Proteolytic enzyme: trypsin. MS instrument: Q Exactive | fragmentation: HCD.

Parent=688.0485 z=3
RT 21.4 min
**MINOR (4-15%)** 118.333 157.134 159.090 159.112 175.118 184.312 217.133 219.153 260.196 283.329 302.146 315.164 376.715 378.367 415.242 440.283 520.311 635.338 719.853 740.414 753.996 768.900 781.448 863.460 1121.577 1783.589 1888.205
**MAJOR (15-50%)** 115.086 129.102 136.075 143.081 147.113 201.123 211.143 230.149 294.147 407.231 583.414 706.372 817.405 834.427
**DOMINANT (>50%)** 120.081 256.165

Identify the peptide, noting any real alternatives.
AALLASPFGLTSVQADLIM(+15.99)K
Probability correct: 99%

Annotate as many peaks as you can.
147.113 y1+ | 294.147 y2+ | 407.231 y3+ | 520.311 y4+ | 635.338 y5+ | 706.372 y6+ | 834.427 y7+ | 1121.577 y10+ | 143.081 b2+ | 256.165 b3+ | 440.283 b5+ | 129.102 y1-H2O+ | 230.149 y2-CH4SO+ | 817.405 y7-NH3+ | 115.086 a2+ | 302.146 internal-PFG | 315.164 internal-SVQ | 120.081 imm F

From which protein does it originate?
Lysosome membrane protein 2-B (lmpB, Q9BKJ9, Dictyostelium discoideum), residues 277 to 296.

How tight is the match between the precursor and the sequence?
m/z (calc) = 688.0466; error = +2.7 ppm.

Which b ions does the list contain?
b2, b3 and b5.

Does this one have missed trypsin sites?
No missed sites.